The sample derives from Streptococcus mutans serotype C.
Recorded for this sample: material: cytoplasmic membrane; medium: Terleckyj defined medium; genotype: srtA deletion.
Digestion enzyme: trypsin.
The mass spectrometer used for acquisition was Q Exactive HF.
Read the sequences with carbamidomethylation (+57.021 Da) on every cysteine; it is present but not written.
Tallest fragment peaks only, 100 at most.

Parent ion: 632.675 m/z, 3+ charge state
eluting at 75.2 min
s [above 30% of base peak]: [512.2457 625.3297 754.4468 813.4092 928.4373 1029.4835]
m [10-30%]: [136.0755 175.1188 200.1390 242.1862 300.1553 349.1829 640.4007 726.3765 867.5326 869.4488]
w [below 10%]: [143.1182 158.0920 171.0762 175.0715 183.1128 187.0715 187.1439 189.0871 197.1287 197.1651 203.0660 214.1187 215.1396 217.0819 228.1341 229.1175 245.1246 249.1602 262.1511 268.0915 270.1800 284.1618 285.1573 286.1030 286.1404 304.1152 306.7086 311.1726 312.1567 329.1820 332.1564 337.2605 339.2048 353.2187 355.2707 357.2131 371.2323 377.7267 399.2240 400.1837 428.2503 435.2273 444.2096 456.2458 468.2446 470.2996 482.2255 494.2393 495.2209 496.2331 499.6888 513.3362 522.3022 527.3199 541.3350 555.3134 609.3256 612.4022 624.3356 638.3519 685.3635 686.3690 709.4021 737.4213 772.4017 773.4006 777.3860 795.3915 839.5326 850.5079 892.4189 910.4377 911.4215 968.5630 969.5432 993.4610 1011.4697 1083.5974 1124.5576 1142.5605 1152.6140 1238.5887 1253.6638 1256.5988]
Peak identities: 512.2457 = y4, 928.4373 = y8, 625.3297 = y5, 813.4092 = y7, 1029.4835 = y9, 754.4468 = b7, 349.1829 = y3, 726.3765 = y6, 640.4007 = b6, 175.1188 = y1, 136.0755 = imm Y, 242.1862 = b2, 200.1390 = NL-CO internal, 867.5326 = b8, 300.1553 = LDA internal, 228.1341 = NL internal, 541.3350 = b5, 217.0819 = TD internal, 187.1439 = LT-CO internal, 1011.4697 = y9-H2O, 737.4213 = b7-NH3, 495.2209 = y4-NH3, 262.1511 = y2, 286.1030 = TDS-H2O internal, 470.2996 = b4, 428.2503 = KLDA internal, 229.1175 = LD internal, 245.1246 = y2-NH3, 171.0762 = ST-H2O internal, 158.0920 = y1-NH3, 332.1564 = y3-NH3, 355.2707 = b3, 377.7267 = b7^2+, 1253.6638 = b12-H2O, 214.1187 = VN internal, 1083.5974 = b10, 795.3915 = y7-H2O, 304.1152 = TDS internal, 215.1396 = LT internal, 189.0871 = ST internal, 399.2240 = LDAV internal, 1142.5605 = y10, 494.2393 = y4-H2O, 1238.5887 = y11-H2O, 285.1573 = AVN internal, 286.1404 = DAV internal, 197.1287 = LT-H2O internal, 329.1820 = NLT internal, 175.0715 = SS internal, 311.1726 = NLT-H2O internal, 203.0660 = DS internal, 1124.5576 = y10-H2O, 1152.6140 = b11-H2O, 513.3362 = a5, 337.2605 = b3-H2O, 444.2096 = NLTD internal, 839.5326 = a8, 400.1837 = DAVN internal, 850.5079 = b8-NH3, 187.0715 = DA internal, 357.2131 = KLD internal, 1256.5988 = y11
Match: LKLDAVNLTDSTLYSSR
Match probability: 0.99
Modified residues: none; Formula: C82H138N22O29; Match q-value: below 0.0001; From protein: Carbohydrate-binding domain-containing protein (IGS65_007965, A0AAX1K1I4); Position in protein: 229-245; Protein's organism: Streptococcus mutans; Measured neutral mass: 1895.003 Da; Order taken from the database: L1-K2